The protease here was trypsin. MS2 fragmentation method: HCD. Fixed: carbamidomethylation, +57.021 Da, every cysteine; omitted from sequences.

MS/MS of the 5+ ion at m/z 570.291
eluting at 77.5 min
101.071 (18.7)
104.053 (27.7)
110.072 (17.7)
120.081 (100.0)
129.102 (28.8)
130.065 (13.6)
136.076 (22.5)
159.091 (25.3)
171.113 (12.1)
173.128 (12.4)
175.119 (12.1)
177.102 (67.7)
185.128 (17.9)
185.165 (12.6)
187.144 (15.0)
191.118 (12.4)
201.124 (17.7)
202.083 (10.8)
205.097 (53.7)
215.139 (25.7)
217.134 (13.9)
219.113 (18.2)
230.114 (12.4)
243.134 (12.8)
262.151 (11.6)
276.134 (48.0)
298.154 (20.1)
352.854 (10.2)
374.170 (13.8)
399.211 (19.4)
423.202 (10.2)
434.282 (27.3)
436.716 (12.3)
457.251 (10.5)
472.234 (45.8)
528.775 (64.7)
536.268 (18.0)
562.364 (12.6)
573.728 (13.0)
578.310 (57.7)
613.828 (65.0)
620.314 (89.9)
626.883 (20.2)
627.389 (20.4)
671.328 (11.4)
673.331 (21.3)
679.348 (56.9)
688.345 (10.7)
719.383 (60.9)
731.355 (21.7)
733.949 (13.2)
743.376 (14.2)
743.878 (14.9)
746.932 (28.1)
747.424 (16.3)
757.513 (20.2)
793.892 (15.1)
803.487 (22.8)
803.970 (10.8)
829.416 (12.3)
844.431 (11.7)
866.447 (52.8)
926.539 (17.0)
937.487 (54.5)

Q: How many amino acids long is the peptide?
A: It contains 25 residues.

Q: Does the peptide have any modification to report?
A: Modifications to report: none.

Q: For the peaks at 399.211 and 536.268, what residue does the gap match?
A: The spacing of 137.057 matches histidine (H), whose residue mass is 137.059.

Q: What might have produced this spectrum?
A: WKPFELGNFAATQMAVLAAQHHHSR
Match probability: 99%

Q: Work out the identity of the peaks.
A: 101.07 imm Q, 104.05 imm M, 110.07 imm H, 120.08 imm F, 159.09 imm W, 175.12 y1, 262.15 y2, 298.15 b2-NH3, 352.85 y9+++, 374.17 PFE internal, 399.21 y3, 436.72 y7++, 472.23 y8++, 528.78 y9++, 536.27 y4, 578.31 y10++, 613.83 y11++, 673.33 y5, 679.35 y12++, 688.35 b5, 743.38 y13++, 743.88 y13++ iso1, 829.42 y15++